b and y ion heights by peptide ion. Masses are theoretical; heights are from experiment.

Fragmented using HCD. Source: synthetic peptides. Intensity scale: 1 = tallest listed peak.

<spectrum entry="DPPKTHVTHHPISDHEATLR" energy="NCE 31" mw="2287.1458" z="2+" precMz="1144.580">
<mass>175.12 213.09 288.20 389.25 438.23 460.29 589.33 676.34 724.38 726.39 775.41 806.91 841.42 875.44 876.46 925.97 928.45 990.01 1013.52 1038.54 1041.53 1087.07 1138.59 1150.58</mass>
<RelativeIntensity>0.120 0.030 0.030 0.030 0.020 0.160 0.030 0.020 0.010 0.640 0.020 0.020 0.040 0.090 0.020 0.080 0.060 0.050 0.020 0.150 0.040 1.000 0.610 0.020</RelativeIntensity>
<annotation>"y1" "b2" "y2" "y3" "b4" "y4" "y5" "b6" "b13(2+)" "y6" "b7" "y14(2+)" "y7" "y15(2+)" "b8" "y16(2+)" "y8" "y17(2+)" "b9" "y18(2+)" "y9" "y19(2+)" "y10" "b10"</annotation>
</spectrum>

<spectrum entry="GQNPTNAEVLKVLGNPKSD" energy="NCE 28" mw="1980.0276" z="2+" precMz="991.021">
<mass>186.09 300.13 349.17 446.22 498.23 560.27 612.27 617.29 683.31 730.37 742.41 768.41 792.93 812.35 829.44 841.46 880.99 898.48 911.42 924.50 957.54 962.51 1024.51 1070.62 1152.60 1169.69 1251.67 1298.73 1364.75 1369.77 1483.81 1535.82 1584.86 1681.91</mass>
<RelativeIntensity>0.330 0.190 0.050 0.650 0.060 0.080 0.060 0.350 0.070 0.280 0.050 0.020 0.040 0.070 0.200 1.000 0.080 0.530 0.100 0.190 0.210 0.020 0.090 0.190 0.030 0.120 0.140 0.180 0.130 0.160 0.080 0.150 0.050 0.120</RelativeIntensity>
<annotation>"b2" "b3" "y3" "y4" "b5" "y5" "b6" "y6" "b7" "y7" "y14(2+)" "b15(2+)" "y15(2+)" "b8" "y8" "y16(2+)" "b17(2+)" "y17(2+)" "b9" "b18(2+)" "y9" "y18(2+)" "b10" "y10" "b11" "y11" "b12" "y12" "b13" "y13" "y14" "b15" "y15" "y16"</annotation>
</spectrum>

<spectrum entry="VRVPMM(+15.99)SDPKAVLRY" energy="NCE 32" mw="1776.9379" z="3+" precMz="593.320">
<mass>182.08 256.18 338.18 355.25 365.69 375.24 423.76 451.27 550.33 579.29 583.34 621.37 712.36 749.47 761.89 846.52 932.43</mass>
<RelativeIntensity>0.130 0.030 0.010 0.040 0.030 0.070 1.000 0.040 0.080 0.020 0.050 0.450 0.030 0.090 0.010 0.070 0.330</RelativeIntensity>
<annotation>"y1" "b2" "y2" "b3" "b6(2+)" "y6(2+)" "y7(2+)" "y3" "y4" "b10(2+)" "b5" "y5" "y12(2+)" "y6" "y13(2+)" "y7" "b8"</annotation>
</spectrum>

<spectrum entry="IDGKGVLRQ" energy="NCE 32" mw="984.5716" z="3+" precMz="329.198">
<mass>147.08 303.18 350.73 379.24 416.26 436.75 515.33 572.35 700.45 757.47</mass>
<RelativeIntensity>0.040 0.070 0.030 0.030 0.170 0.030 0.120 1.000 0.040 0.020</RelativeIntensity>
<annotation>"y1" "y2" "y6(2+)" "y7(2+)" "y3" "y8(2+)" "y4" "y5" "y6" "y7"</annotation>
</spectrum>

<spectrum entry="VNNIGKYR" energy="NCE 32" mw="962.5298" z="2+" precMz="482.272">
<mass>175.12 214.12 318.70 328.16 338.18 375.72 432.74 466.28 523.30 636.38 750.43 864.47</mass>
<RelativeIntensity>0.170 0.340 0.020 0.270 0.170 0.120 0.330 0.070 1.000 0.340 0.560 0.270</RelativeIntensity>
<annotation>"y1" "b2" "y5(2+)" "b3" "y2" "y6(2+)" "y7(2+)" "y3" "y4" "y5" "y6" "y7"</annotation>
</spectrum>

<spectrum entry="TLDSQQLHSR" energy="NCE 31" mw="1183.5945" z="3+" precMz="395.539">
<mass>175.12 215.14 262.15 399.21 428.23 485.74 512.29 640.35 768.41 855.44</mass>
<RelativeIntensity>0.480 0.350 0.640 1.000 0.310 0.510 0.920 0.980 0.240 0.110</RelativeIntensity>
<annotation>"y1" "b2" "y2" "y3" "y7(2+)" "y8(2+)" "y4" "y5" "y6" "y7"</annotation>
</spectrum>

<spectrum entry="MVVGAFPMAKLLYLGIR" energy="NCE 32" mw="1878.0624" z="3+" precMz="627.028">
<mass>175.12 231.12 330.18 345.22 387.21 458.24 458.31 488.32 523.84 589.36 621.37 637.89 711.42 734.46 746.94 775.45 824.98 847.54 874.52 975.63 1046.67 1177.71 1274.77 1421.83 1549.89</mass>
<RelativeIntensity>0.050 0.540 0.060 0.090 0.010 0.010 0.070 0.030 0.050 0.050 0.180 1.000 0.300 0.230 0.090 0.640 0.760 0.300 0.080 0.200 0.200 0.130 0.650 0.030 0.010</RelativeIntensity>
<annotation>"y1" "b2" "b3" "y3" "b4" "b5" "y4" "y8(2+)" "y9(2+)" "y10(2+)" "y5" "y11(2+)" "y12(2+)" "y6" "y13(2+)" "y14(2+)" "y15(2+)" "y7" "y16(2+)" "y8" "y9" "y10" "y11" "y12" "y14"</annotation>
</spectrum>

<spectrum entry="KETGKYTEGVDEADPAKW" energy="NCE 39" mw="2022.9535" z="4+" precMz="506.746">
<mass>205.10 251.14 258.14 308.66 333.19 359.19 404.23 416.21 469.23 497.75 501.28 544.31 547.28 604.79 616.31 669.31 687.35 707.37 808.42 937.46 994.48 1093.55 1208.58</mass>
<RelativeIntensity>0.125 1.000 0.104 0.062 0.604 0.125 0.313 0.062 0.042 0.125 0.937 0.083 0.104 0.521 0.146 0.062 0.021 0.062 0.083 0.062 0.083 0.062 0.021</RelativeIntensity>
<annotation>"y1" "y4(2+)" "b2" "y5(2+)" "y2" "b3" "y3" "b4" "b8(2+)" "b9(2+)" "y4" "b5" "b10(2+)" "b11(2+)" "y5" "b12(2+)" "y6" "b6" "b7" "b8" "b9" "b10" "b11"</annotation>
</spectrum>

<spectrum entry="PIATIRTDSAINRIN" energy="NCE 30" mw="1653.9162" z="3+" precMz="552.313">
<mass>133.06 211.14 282.18 434.75 516.29 636.85 687.38 705.40 722.90 779.44 787.44</mass>
<RelativeIntensity>0.040 0.140 0.040 0.010 0.030 0.030 0.130 0.010 1.000 0.300 0.080</RelativeIntensity>
<annotation>"y1" "b2" "b3" "b8(2+)" "y4" "y11(2+)" "y12(2+)" "b13(2+)" "y13(2+)" "y14(2+)" "y7"</annotation>
</spectrum>

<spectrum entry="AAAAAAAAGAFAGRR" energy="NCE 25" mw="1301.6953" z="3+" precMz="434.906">
<mass>143.08 175.12 214.12 285.16 356.19 367.71 403.23 427.23 438.74 474.26 509.78 545.30 580.82 616.34</mass>
<RelativeIntensity>0.220 0.010 0.160 0.070 0.040 0.020 0.050 0.010 0.130 0.300 0.600 0.580 1.000 0.140</RelativeIntensity>
<annotation>"b2" "y1" "b3" "b4" "b5" "y7(2+)" "y8(2+)" "b6" "y9(2+)" "y10(2+)" "y11(2+)" "y12(2+)" "y13(2+)" "y14(2+)"</annotation>
</spectrum>